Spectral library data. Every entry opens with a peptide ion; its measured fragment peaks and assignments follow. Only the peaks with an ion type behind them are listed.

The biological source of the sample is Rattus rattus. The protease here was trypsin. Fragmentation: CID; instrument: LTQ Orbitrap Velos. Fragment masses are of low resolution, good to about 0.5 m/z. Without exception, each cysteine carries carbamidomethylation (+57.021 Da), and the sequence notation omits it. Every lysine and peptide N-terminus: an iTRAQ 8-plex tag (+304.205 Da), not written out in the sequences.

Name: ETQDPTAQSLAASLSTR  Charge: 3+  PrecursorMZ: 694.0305
276.22   9 (y2)
363.30   24 (y3)
434.32   13 (b1)
476.33   21 (y4)
563.35   40 (y5)
564.37   10 (y5 iso1)
579.52   15 (b8-H2O++)
588.54   19 (b8++)
623.06   100 (b9-H2O++)
632.02   40 (b9++)
634.40   50 (y6)
663.45   12 (b3)
705.47   69 (y7)
706.50   24 (y7 iso1)
724.12   83 (b11++)
759.65   53 (b12++)
778.48   27 (b4)
794.19   37 (b13-H2O++)
803.18   20 (b13++)
818.60   12 (y8)
850.73   71 (b14-H2O++)
903.01   15 (b15++)
905.59   10 (y9)
976.58   10 (b6)
1047.58   19 (b7)
Certainty: confident

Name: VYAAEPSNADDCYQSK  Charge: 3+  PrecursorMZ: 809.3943
404.43   10 (b1)
451.42   16 (y1)
538.39   40 (y2)
567.42   8 (b2)
604.60   16 (b9++)
638.47   11 (b3)
648.49   5 (y3-H2O)
649.48   12 (y3-NH3)
666.46   21 (y3)
667.49   5 (y3 iso1)
703.14   4 (y9++)
709.53   18 (b4)
829.61   15 (y4)
830.58   7 (y4 iso1)
838.62   100 (b5)
839.62   35 (b5 iso1)
988.80   14 (b15++)
989.62   11 (y5)
1012.22   6 (y15++)
1022.60   4 (b7)
1104.68   14 (y6)
1105.61   7 (y6 iso1)
1136.70   5 (b8)
1207.59   7 (b9)
1219.59   6 (y7)
1322.65   4 (b10)
Certainty: confident

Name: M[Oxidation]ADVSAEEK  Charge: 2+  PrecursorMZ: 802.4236
451.40   46 (y1)
452.37   33 (b1)
523.32   15 (b2)
562.36   22 (y2-H2O)
580.42   31 (y2)
638.38   64 (b3)
639.49   14 (b3 iso1)
737.46   35 (b4)
824.49   17 (b5)
877.62   15 (b6-H2O)
966.63   100 (y6)
967.70   31 (y6 iso1)
1024.59   23 (b7)
1081.67   39 (y7)
1152.65   47 (y8)
1153.64   53 (b8)
Certainty: confident

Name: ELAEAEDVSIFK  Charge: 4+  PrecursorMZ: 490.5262
274.29   4 (b2++)
299.83   56 (y2++)
309.87   17 (b3++)
356.41   11 (y3++)
374.38   13 (b4++)
409.95   14 (b5++)
434.31   22 (b1)
451.36   75 (y1)
452.35   9 (y1 iso1)
531.80   11 (b7++)
547.30   29 (b2)
548.38   5 (b2 iso1)
571.46   12 (y7++)
581.19   18 (b8++)
598.39   100 (y2)
599.39   20 (y2 iso1)
607.02   18 (y8++)
615.94   66 (b9-H2O++)
618.39   19 (b3)
624.96   32 (b9++)
671.54   21 (y9++)
672.58   30 (b10-H2O++)
706.92   4 (y10++)
747.54   14 (b4)
798.56   6 (y4)
818.59   4 (b5)
1062.47   9 (b7)
1230.53   6 (b9-H2O)
Certainty: confident

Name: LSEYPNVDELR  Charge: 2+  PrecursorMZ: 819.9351
288.27   22 (y2)
390.35   13 (a1)
417.34   27 (y3)
418.36   53 (b1)
419.35   5 (b1 iso1)
487.36   10 (b2-H2O)
505.45   11 (b2)
532.30   7 (y4)
616.43   14 (b3-H2O)
634.41   39 (b3)
769.56   21 (a4)
779.58   6 (b4-H2O)
842.52   58 (y7)
843.56   20 (y7 iso1)
1005.59   52 (y8)
1006.57   24 (y8 iso1)
1008.59   6 (b6)
1107.71   7 (b7)
1116.63   6 (y9-H2O)
1134.62   20 (y9)
1135.66   11 (y9 iso1)
1221.62   100 (y10)
1334.68   83 (b9-NH3)
1335.67   49 (b9-NH3 iso1)
1351.69   16 (b9)
1352.68   9 (b9 iso1)
Certainty: confident

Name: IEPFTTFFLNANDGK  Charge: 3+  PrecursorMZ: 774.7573
418.38   14 (b1)
451.38   12 (y1)
508.33   32 (y2)
547.32   33 (b2)
548.28   11 (b2 iso1)
561.94   37 (b7-H2O++)
571.03   13 (b7++)
623.42   25 (y3)
644.58   30 (b8++)
700.78   11 (b9++)
720.47   11 (y4-NH3)
737.48   65 (y4)
738.43   16 (y4 iso1)
791.53   16 (b4)
793.85   100 (b11++)
808.52   27 (y5)
809.52   7 (y5 iso1)
888.58   8 (y13++)
905.55   20 (y6-NH3)
922.56   39 (y6)
923.57   15 (y6 iso1)
975.62   15 (b6-H2O)
993.49   21 (b6)
1035.65   9 (y7)
1140.67   38 (b7)
1141.61   18 (b7 iso1)
1287.64   26 (b8)
1288.70   12 (b8 iso1)
1400.73   15 (b9)
1401.78   9 (b9 iso1)
Certainty: confident